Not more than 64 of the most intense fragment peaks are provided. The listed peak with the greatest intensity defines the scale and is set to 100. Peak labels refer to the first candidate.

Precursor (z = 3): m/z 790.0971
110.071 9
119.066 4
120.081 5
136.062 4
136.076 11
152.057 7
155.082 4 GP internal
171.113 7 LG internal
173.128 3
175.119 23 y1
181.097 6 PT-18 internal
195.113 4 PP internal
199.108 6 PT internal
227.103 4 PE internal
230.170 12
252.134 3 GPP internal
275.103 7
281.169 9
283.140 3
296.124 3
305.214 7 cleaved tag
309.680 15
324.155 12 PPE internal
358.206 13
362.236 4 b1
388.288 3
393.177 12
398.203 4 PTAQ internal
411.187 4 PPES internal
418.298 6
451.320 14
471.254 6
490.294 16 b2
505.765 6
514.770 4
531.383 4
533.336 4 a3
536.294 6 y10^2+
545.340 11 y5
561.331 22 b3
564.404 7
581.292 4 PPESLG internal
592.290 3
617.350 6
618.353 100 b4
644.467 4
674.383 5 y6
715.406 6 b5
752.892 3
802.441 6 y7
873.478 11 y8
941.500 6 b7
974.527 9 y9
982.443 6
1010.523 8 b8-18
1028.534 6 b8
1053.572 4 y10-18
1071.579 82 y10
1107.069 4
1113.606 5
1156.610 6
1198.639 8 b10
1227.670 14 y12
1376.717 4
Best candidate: [TMTpro]-GQAGPPESLGVPTAQEASVLR [almost certain]
PTMs: a TMTpro tag on the N-terminus
Molecular formula: C96[13C]7H171N27[15N]2O34
Precursor mass error: -1.0 ppm
Intensity explained: 66%
Bond coverage: 16 of 20
Protein: Nuclear receptor corepressor 2 (NCOR2, Q9Y618)
Protein positions: 1176-1196
Protein's organism: Homo sapiens
Neutral mass: 2367.269 Da

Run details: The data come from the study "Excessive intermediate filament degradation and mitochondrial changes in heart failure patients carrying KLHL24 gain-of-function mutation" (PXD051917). The sample is from Homo sapiens. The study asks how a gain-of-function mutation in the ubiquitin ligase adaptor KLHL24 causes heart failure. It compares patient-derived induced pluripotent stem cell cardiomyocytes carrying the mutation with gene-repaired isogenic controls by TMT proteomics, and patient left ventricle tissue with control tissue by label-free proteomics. The peptides result from digestion with trypsin. The fragmentation method was HCD, and the measurements were made on Orbitrap Exploris 480.